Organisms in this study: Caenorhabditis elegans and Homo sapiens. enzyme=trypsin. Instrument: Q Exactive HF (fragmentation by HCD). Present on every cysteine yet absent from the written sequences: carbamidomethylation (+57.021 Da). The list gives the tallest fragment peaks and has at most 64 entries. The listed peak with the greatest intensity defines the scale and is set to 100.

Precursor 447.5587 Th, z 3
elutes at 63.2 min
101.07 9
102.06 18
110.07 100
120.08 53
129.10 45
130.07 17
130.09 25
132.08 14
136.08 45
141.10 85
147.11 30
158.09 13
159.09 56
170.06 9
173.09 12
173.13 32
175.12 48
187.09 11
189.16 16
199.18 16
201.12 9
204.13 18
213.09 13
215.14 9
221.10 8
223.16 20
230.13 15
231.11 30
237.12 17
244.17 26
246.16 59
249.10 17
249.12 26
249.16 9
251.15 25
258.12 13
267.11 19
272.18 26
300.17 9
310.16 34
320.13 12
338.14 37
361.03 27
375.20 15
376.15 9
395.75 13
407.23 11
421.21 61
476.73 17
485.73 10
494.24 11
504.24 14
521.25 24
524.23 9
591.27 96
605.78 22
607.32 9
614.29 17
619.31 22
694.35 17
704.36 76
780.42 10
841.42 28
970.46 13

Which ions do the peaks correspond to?
- y1 +R, 175.12
- y2 +A, 246.16
- y3 +E, 375.20
- y4 +E, 504.24
- y5 +S, 591.27
- y6 +L, 704.36
- y7 +H, 841.42
- y7^2, 421.21
- y8 +E, 970.46
- y8^2, 485.73
- y9^2 +A, 521.25
- y10^2 +W, 614.29
- b2 +IW, 300.17
- y1-NH3, 158.09
- y8-H2O^2, 476.73
- y10-NH3^2, 605.78
- b5-H2O^2, 310.16
- a2, 272.18
- int. LS-CO, 173.13
- int. LS, 201.12
- int. HL-CO, 223.16
- int. WA-CO, 230.13
- int. EH-H2O, 249.10
- int. HL, 251.15
- int. WA, 258.12
- int. EH, 267.11
- int. AEH-H2O, 320.13
- int. AEH, 338.14
- int. WAEH, 524.23
- imm(E), 102.06
- imm(H), 110.07
- imm(W), 159.09

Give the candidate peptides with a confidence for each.
IWAEHLSEEAR
Confidence: 99%